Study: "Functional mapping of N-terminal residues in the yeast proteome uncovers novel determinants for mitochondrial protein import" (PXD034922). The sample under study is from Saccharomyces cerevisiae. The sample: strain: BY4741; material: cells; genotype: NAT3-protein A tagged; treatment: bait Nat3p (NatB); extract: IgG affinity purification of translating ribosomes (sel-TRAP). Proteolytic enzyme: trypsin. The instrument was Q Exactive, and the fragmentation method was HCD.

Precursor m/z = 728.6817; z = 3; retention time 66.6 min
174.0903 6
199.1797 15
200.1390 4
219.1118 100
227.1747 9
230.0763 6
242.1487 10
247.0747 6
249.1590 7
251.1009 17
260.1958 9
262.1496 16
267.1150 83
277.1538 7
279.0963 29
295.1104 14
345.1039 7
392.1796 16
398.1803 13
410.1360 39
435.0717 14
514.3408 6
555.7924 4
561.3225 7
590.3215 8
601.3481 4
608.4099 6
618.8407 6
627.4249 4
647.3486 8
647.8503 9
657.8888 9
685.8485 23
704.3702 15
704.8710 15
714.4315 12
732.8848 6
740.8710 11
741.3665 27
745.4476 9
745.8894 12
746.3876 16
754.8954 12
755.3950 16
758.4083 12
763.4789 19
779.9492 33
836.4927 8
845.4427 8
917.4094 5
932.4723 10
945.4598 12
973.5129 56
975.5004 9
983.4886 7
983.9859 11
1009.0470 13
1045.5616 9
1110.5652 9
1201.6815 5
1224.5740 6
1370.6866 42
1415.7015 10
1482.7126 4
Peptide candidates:
1. YMDYIQPYHPMGWELLK [0.90]
Mods: none | Chemical formula: C104H146N22O26S2 | Calculated monoisotopic mass: 2183.0220 Da | Bond coverage: 6 of 16 | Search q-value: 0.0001 | Species: Saccharomyces cerevisiae | Stretches of unproven order: Y1-M2, Y4-Q6, P7-Y8, P10-L15, L16-K17
Ions assigned: 260.1958 = y2, 267.1150 = a2, 295.1104 = b2, 392.1796 = internal DYI, 398.1803 = internal PYH, 410.1360 = b3, 555.7924 = y9 2+, 685.8485 = y11 2+, 740.8710 = y12-H2O 2+, 741.3665 = y12-NH3 2+, 945.4598 = y15 2+, 973.5129 = y8, 1110.5652 = y9, 1370.6866 = y11